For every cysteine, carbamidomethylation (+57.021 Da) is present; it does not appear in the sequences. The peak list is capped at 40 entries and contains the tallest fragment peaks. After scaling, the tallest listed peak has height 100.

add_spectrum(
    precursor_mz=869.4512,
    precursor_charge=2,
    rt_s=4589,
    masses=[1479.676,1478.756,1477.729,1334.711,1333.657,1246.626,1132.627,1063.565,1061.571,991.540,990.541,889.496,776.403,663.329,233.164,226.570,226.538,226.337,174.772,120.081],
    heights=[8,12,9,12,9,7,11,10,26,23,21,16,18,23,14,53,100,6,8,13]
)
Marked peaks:
| m/z | ion |
|---|---|
| 663.329 | y6 |
| 776.403 | y7 |
| 889.496 | y8 |
| 990.541 | y9 |
| 1061.571 | y10 |
| 1132.627 | y11 |
| 1477.729 | y15 |
| 233.164 | a2 |
| 120.081 | Imm-F |
| 991.540 | y9 13C |
Possible sequences: {"IFGSSNAATLLTICGGR": "fairly confident"}
Mods: only the fixed ones | Formula: C74H124N22O24S | Monoisotopic mass: 1736.8880 Da | Precursor mass error: -0.1 ppm | Protein match: Heme haloperoxidase family profile domain-containing protein (FOMPIDRAFT_1048262, S8EAD3) | Neutral mass: 1736.888 Da

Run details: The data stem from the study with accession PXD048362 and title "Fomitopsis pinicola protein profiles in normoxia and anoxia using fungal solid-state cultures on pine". The sample originates from Fomitopsis pinicola. Digestion of the proteins employed trypsin. The experiment used Orbitrap Exploris 480 as its mass spectrometer.